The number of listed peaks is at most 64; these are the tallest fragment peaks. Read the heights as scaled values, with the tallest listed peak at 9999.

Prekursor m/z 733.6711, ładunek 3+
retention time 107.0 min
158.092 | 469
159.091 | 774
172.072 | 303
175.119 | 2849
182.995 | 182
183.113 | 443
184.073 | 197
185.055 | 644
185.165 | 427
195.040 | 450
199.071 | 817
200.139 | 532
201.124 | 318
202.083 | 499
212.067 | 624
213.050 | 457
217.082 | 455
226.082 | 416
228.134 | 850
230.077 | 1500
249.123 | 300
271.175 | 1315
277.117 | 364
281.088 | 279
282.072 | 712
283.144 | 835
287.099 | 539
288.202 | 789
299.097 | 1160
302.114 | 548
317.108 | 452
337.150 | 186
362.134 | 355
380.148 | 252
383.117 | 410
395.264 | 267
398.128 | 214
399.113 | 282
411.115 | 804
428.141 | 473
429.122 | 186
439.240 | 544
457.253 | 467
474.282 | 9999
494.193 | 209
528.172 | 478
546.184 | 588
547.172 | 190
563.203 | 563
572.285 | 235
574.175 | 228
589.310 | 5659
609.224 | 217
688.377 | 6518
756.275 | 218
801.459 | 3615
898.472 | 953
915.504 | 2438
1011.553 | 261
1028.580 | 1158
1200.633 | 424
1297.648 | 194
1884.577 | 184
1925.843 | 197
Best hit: DNSEYFENGDLNLVDWLR
Posterior probability: 99%
Also possible: none
PTMs: none; Elemental formula: C97H139N25O34; Calculated monoisotopic mass: 2197.9916 Da; Precursor neutral mass: 2197.991 Da; Residues the ladder does not order: D1-N2, E4-F6, E7-N8, G9-D10
Matched peaks:
y1 175.119
y2 288.202
y3 474.282
y4 589.310
y5 688.377
y6 801.459
y7 915.504
y8 1028.580
y10 1200.633
b2 230.077
b3 317.108
b6 756.275
y1-NH3 158.092
y2-NH3 271.175
y3-NH3 457.253
y4-NH3 572.285
y7-NH3 898.472
y8-NH3 1011.553
y11-NH3 1297.648
b2-H2O 212.067
b2-NH3 213.050
b3-H2O 299.097
b4-H2O 428.141
b4-NH3 429.122
a2 202.083
internal NG 172.072
internal SE-H2O 199.071
internal LN-CO 200.139
internal SE 217.082
internal LN 228.134
internal FE-CO 249.123
internal FE 277.117
internal NGD 287.099
internal DW 302.114
internal SEY-H2O 362.134
internal SEY 380.148
immonium W 159.091

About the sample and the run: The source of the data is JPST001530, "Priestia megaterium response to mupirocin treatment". Taxonomy: Priestia megaterium NBRC 15308 = ATCC 14581. Sample conditions: strain: NBRC 15308 (ATCC 14581). Proteolysis was carried out with trypsin. The experiment used Q Exactive as its mass spectrometer.